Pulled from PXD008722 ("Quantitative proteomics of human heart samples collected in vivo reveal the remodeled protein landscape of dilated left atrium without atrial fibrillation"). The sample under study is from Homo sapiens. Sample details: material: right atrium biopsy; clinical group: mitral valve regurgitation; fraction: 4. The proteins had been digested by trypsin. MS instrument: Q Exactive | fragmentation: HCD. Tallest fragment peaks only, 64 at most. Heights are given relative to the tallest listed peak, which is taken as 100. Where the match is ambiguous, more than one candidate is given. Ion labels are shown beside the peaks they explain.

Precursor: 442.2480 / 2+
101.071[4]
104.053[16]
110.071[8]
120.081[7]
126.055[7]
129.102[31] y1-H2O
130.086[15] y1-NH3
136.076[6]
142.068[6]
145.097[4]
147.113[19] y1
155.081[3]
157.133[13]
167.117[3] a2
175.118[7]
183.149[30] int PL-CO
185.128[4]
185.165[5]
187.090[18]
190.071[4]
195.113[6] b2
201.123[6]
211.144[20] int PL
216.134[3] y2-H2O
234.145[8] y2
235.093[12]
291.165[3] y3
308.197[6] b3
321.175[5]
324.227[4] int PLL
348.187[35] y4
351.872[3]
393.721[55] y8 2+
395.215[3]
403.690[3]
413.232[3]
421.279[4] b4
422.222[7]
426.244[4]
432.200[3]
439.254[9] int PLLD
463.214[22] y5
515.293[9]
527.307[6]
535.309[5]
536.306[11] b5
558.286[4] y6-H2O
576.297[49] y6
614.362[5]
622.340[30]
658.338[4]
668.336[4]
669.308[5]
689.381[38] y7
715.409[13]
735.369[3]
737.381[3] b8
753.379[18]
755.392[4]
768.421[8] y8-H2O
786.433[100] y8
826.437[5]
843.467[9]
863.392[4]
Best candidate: PPLLDGGSK 99%
PTMs: none
Bonds covered: 8 of 8
Source protein: Titin (TTN, Q8WZ42)
Species: Homo sapiens
Termini: one end was not made by the enzyme
Residues the ladder does not order: none